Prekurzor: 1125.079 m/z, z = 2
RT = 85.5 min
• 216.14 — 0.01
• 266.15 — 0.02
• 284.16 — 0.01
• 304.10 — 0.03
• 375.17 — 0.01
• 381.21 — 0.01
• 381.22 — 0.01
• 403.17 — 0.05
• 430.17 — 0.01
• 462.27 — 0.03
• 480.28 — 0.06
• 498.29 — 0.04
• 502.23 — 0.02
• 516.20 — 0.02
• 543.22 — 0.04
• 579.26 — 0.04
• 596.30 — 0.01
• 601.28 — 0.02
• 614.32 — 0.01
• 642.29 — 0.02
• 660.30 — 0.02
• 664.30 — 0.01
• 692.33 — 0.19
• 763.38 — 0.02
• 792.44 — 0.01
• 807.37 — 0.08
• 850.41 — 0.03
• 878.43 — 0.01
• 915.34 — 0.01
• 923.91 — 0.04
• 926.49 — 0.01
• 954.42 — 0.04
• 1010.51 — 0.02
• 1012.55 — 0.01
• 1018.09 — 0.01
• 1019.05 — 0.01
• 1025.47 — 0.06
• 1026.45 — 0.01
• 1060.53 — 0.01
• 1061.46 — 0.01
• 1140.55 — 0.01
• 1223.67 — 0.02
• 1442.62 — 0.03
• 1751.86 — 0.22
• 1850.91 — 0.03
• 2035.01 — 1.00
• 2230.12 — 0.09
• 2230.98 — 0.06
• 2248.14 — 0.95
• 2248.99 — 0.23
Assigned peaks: int. PSV-H2O (266.15) | int. PSV (284.16) | b4-H2O (381.21) | b5-H2O (480.28) | b5 (498.29) | y6 (692.33) | b9-H2O (792.44) | y7 (807.37) | y8 (954.42) | y9 (1025.47) | y17 (1751.86) | y18 (1850.91) | y20 (2035.01)
Interpretation: TIPSVPAGSSLTLAFDPSFEGR - good, 90%
Modified residues: none; Chemical formula: C101H157N25O33; Calculated monoisotopic mass: 2248.1376 Da; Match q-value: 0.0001; Stretches of unproven order: T1-I2, P3-S4, P6-L13, P17-R22
Apparently also in the isolation window: DMGVVSAFGDSADFSAISEDTK (2+), giving b4 (403.17) | b5 (502.23) | y5 (579.26) | b7 (660.30) | y7 (763.38) | y8 (850.41) | y14 (1442.62)

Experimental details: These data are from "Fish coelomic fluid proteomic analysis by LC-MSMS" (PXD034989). Digestion: trypsin. For these measurements the instrument was timsTOF Pro.